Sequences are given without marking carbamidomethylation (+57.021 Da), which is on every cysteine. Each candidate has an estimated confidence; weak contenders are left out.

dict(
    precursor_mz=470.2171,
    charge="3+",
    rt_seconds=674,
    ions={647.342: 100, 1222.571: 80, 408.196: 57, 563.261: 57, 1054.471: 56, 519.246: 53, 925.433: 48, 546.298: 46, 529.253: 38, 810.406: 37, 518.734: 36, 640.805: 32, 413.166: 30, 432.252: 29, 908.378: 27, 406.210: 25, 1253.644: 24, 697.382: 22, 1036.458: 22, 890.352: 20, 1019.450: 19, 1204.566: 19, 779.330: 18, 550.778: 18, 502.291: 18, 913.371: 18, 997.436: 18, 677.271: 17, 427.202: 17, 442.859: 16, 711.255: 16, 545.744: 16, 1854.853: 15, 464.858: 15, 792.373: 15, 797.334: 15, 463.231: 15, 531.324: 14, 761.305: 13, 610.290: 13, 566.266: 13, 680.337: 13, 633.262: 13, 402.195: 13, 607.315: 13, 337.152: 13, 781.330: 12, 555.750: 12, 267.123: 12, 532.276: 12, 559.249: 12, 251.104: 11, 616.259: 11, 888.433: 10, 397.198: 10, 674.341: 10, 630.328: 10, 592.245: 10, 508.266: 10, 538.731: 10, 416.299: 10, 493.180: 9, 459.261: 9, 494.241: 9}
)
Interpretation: EGPAEDYTNREK (prob. 99%)
Mods: none | Formula: C58H89N17O24 | Calculated monoisotopic mass: 1407.6266 Da | Share of listed intensity explained: 48% | Bonds covered: 9 of 11 | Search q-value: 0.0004
Identified fragments: b4-H2O (337.152); y6-NH3++ (397.198); y10+++ (408.196); internal PAED (413.166); y11+++ (427.202); y3 (432.252); y8-H2O++ (518.734); y4 (546.298); y9++ (563.261); y5-NH3 (630.328); y5 (647.342); internal PAEDYT (677.271); y6 (810.406); y7 (925.433); y8-H2O (1036.458); y8 (1054.471); y10-H2O (1204.566); y10 (1222.571)

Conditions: Peptides were produced with trypsin as the protease. Measurements were performed with timsTOF Pro as the instrument.